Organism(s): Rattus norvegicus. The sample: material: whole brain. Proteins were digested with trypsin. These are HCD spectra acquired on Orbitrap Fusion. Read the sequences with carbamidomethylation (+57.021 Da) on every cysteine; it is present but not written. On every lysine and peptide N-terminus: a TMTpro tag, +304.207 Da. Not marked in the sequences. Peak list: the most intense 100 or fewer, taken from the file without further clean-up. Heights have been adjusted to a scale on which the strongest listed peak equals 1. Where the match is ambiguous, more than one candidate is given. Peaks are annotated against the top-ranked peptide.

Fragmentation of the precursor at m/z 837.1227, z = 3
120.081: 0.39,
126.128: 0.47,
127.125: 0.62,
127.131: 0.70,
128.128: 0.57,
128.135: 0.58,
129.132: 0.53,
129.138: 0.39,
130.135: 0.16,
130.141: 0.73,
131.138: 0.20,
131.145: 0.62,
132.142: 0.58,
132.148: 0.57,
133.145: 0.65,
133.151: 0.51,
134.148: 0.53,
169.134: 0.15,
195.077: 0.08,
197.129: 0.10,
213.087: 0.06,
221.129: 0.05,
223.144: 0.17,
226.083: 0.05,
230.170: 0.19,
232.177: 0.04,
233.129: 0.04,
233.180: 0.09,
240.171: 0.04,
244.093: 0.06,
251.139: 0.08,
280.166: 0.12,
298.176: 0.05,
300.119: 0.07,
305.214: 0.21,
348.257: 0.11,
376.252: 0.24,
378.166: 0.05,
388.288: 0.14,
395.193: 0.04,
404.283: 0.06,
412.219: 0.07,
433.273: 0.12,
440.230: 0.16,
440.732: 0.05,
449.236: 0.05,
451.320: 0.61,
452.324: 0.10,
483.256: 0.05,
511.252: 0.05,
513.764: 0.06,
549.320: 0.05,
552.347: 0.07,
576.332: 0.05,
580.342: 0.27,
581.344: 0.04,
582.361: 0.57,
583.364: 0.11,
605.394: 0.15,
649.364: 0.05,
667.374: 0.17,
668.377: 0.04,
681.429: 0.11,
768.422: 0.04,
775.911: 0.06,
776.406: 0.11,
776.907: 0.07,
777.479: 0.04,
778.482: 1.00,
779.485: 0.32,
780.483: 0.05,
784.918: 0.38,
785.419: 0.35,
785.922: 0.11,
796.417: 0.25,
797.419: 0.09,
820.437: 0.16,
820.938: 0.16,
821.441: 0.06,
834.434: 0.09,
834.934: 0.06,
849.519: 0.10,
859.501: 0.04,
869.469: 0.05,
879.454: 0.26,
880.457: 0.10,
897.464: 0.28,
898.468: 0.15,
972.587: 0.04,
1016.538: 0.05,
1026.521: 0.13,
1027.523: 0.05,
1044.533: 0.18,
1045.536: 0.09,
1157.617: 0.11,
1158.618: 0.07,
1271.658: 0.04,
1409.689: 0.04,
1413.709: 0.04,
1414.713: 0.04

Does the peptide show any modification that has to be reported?
Yes, specifically oxidation on M11.

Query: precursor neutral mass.
Taking the proton mass 1.00728 off the m/z and then multiplying by 3 gives 2508.346 Da.

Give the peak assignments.
y4 at 778.48; tag reporter at 130.14; tag reporter at 127.13; tag reporter at 133.15; tag reporter at 127.13; tag reporter at 131.15; y1 at 451.32; tag reporter at 132.14; tag reporter at 128.14; y2 at 582.36; tag reporter at 128.13; tag reporter at 132.15; tag reporter at 129.13; tag reporter at 134.15; tag reporter at 133.15; tag reporter at 126.13; Imm-F at 120.08; tag reporter at 129.14; y4 13C at 779.49; b6 at 897.46; b3 at 580.34; b6-18 at 879.45; b5 at 796.42; b1 at 376.25; intact tag at 305.21; tag reporter at 131.14; b7 at 1044.53; b4 at 667.37; tag reporter at 130.14; internal-PV-28 at 169.13; b6 13C at 898.47; b7-18 at 1026.52; b2 at 433.27; y2 13C at 583.36; y3 at 681.43; a1 at 348.26; b8 at 1157.62; b6-18 13C at 880.46; internal-PV at 197.13; y1 13C at 452.32; y5 at 849.52; b7 13C at 1045.54; b5 13C at 797.42; a3 at 552.35; b8 13C at 1158.62; internal-NE at 244.09; a7 at 1016.54; a6 at 869.47; internal-NE-18 at 226.08; b4-18 at 649.36; b7-18 13C at 1027.52; y4 13C2 at 780.48; internal-ETF at 378.17; b3 13C at 581.34; b9 at 1271.66; b4 13C at 668.38; a5 at 768.42

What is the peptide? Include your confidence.
AGFSETFLNEM[Oxidation]IAPVMK
Probability: 90%
Next best: nothing close